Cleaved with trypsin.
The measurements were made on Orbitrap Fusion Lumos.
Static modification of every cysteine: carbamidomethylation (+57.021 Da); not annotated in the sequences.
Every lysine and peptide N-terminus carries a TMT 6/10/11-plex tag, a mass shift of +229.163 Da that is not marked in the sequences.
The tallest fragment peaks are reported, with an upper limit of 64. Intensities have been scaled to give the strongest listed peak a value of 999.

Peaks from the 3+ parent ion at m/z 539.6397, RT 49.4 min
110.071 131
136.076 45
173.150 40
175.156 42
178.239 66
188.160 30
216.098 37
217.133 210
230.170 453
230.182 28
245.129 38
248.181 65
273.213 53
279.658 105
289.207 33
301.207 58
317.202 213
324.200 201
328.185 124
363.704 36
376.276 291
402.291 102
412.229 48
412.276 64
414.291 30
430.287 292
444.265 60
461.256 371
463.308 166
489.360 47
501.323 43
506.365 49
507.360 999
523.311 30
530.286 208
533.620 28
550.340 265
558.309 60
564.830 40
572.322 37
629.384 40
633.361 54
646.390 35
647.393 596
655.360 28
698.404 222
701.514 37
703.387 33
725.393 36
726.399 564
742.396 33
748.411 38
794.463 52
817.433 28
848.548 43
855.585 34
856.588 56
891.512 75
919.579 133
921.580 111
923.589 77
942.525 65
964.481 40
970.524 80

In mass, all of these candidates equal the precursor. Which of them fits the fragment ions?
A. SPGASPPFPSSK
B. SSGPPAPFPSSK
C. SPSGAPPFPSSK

Best fit: B
Matched b and y fragment ions: 10 for A, 13 for B and 11 for C.

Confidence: confident, 99%
Assigned peaks: 230.170 is intact tag | 289.207 is a1 | 317.202 is b1 | 324.200 is y4(2+) | 376.276 is y1 | 461.256 is b3 | 463.308 is y2 | 550.340 is y3 | 558.309 is b4 | 629.384 is y4-H2O | 647.393 is y4 | 655.360 is b5 | 698.404 is a6 | 726.399 is b6 | 794.463 is y5 | 891.512 is y6 | 942.525 is a8 | 970.524 is b8